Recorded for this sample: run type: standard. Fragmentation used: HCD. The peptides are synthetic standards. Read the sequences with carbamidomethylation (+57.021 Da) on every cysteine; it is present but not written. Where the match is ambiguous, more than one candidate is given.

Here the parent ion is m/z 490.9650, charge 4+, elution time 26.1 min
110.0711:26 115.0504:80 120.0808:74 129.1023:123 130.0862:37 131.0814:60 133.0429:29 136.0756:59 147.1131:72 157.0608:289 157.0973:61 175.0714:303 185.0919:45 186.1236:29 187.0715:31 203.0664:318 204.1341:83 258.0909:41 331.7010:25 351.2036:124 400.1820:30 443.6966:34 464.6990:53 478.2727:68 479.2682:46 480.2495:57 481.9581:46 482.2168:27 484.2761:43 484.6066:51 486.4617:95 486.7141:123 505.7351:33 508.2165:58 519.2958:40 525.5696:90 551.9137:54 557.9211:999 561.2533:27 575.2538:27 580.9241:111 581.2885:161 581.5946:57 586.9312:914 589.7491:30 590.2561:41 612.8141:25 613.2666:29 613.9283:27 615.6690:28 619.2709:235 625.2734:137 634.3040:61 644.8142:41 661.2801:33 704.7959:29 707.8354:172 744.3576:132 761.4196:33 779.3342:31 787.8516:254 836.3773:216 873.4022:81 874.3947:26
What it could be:
* SDSPCFKEHEYTEFGK - near certain, 99%
Mods: only the fixed ones; Formula: C86H121N21O30S; Theoretical neutral mass: 1959.8309 Da; Precursor error: +0.0 ppm; Measured neutral mass: 1959.831 Da; Residues the ladder does not order: K7-E8
Marked peaks:
110.0711 26 imm H
115.0504 80 none
120.0808 74 imm F
129.1023 123 y1-H2O
130.0862 37 y1-NH3
131.0814 60 none
133.0429 29 imm C(cam)
136.0756 59 imm Y
147.1131 72 y1
157.0608 289 none
157.0973 61 SP-CO internal
175.0714 303 a2
185.0919 45 SP internal
186.1236 29 y2-H2O
187.0715 31 none
203.0664 318 b2
204.1341 83 y2
258.0909 41 PC internal
331.7010 25 none
351.2036 124 y3
400.1820 30 none
443.6966 34 none
464.6990 53 none
478.2727 68 none
479.2682 46 none
480.2495 57 y4
481.9581 46 none
482.2168 27 none
484.2761 43 none
484.6066 51 none
486.4617 95 parent-H2O^4
486.7141 123 parent-NH3^4
505.7351 33 y8^2
508.2165 58 none
519.2958 40 none
525.5696 90 y12^3
551.9137 54 none
557.9211 999 y13^3
561.2533 27 y9-H2O^2
575.2538 27 none
580.9241 111 none
581.2885 161 y5
581.5946 57 none
586.9312 914 y14^3
589.7491 30 none
590.2561 41 none
612.8141 25 none
613.2666 29 none
613.9283 27 none
615.6690 28 none
619.2709 235 none
625.2734 137 y15^3
634.3040 61 y10^2
644.8142 41 none
661.2801 33 none
704.7959 29 none
707.8354 172 y11^2
744.3576 132 y6
761.4196 33 none
779.3342 31 y12-NH3^2
787.8516 254 y12^2
836.3773 216 y13^2
873.4022 81 y7
874.3947 26 none